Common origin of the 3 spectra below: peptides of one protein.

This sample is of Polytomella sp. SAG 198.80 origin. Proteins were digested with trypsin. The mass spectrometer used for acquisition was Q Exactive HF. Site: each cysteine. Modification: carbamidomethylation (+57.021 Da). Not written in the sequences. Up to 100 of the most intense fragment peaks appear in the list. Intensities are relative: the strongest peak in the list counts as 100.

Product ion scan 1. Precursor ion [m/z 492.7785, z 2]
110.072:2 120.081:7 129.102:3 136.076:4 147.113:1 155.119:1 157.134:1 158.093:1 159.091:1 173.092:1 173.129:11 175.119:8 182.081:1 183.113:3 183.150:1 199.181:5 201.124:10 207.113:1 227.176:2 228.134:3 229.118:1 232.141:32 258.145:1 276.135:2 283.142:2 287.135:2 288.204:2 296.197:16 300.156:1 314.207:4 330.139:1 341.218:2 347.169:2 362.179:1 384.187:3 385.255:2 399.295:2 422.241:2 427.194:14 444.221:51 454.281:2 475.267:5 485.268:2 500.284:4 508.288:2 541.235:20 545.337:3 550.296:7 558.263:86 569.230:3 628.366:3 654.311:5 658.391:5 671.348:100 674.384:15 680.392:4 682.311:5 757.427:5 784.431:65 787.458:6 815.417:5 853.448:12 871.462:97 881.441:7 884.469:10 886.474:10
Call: LSLLNPDGR [99%]
Ions assigned: 175.12 [y1]; 232.14 [y2]; 347.17 [y3]; 444.22 [y4]; 558.26 [y5]; 671.35 [y6]; 784.43 [y7]; 871.46 [y8]; 201.12 [b2]; 314.21 [b3]; 158.09 [y1-NH3]; 330.14 [y3-NH3]; 427.19 [y4-NH3]; 541.24 [y5-NH3]; 853.45 [y8-H2O]; 183.11 [b2-H2O]; 296.20 [b3-H2O]; 173.13 [a2]; 199.18 [int(LL-CO)]; 227.18 [int(LL)]; 228.13 [int(LN)]; 341.22 [int(LLN)]

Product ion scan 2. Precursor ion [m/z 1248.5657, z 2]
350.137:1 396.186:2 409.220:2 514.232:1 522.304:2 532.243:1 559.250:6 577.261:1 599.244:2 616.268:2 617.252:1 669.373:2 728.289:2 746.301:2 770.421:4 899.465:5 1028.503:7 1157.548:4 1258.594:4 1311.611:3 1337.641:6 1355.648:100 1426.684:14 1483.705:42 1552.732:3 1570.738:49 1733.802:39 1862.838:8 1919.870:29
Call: ELGNYGEYSGAPTEEETFLYAR [99%]
Ions assigned: 409.22 [y3]; 522.30 [y4]; 669.37 [y5]; 770.42 [y6]; 899.47 [y7]; 1028.50 [y8]; 1157.55 [y9]; 1258.59 [y10]; 1355.65 [y11]; 1426.68 [y12]; 1483.71 [y13]; 1570.74 [y14]; 1733.80 [y15]; 1862.84 [y16]; 1919.87 [y17]; 577.26 [b5]; 1337.64 [y11-H2O]; 1552.73 [y14-H2O]; 396.19 [b4-H2O]; 559.25 [b5-H2O]; 616.27 [b6-H2O]; 617.25 [b6-NH3]; 746.30 [b7-NH3]; 350.14 [int(YGE)]

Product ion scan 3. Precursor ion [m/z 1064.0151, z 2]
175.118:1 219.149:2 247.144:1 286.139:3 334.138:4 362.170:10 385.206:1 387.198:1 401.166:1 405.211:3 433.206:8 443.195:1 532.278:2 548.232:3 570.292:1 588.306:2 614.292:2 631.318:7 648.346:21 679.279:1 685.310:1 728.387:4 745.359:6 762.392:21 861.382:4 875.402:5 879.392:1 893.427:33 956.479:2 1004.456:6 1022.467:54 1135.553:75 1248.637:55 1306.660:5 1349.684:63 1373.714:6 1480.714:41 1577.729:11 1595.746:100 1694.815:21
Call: VFDAVDMTLLEMNPFTQR [99%]
Ions assigned: 175.12 [y1]; 648.35 [y5]; 762.39 [y6]; 893.43 [y7]; 1022.47 [y8]; 1135.55 [y9]; 1248.64 [y10]; 1349.68 [y11]; 1480.71 [y12]; 1595.75 [y13]; 1694.82 [y14]; 247.14 [b2]; 362.17 [b3]; 433.21 [b4]; 532.28 [b5]; 879.39 [b8]; 387.20 [y3-NH3]; 631.32 [y5-NH3]; 745.36 [y6-NH3]; 1004.46 [y8-H2O]; 1577.73 [y13-H2O]; 861.38 [b8-H2O]; 219.15 [a2]; 405.21 [a4]; 286.14 [int(DAV)]; 334.14 [int(FDA)]; 401.17 [int(DAVD)]

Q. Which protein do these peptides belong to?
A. ATP citrate synthase (PPAR00522_LOCUS18302, A0A6U0YAY1, Polytomella parva).

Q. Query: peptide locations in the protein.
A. VFDAVDMTLLEMNPFTQR (198-215), LSLLNPDGR (279-287), ELGNYGEYSGAPTEEETFLYAR (313-334).

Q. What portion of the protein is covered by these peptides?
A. 11% of the sequence (49 out of 443 residues).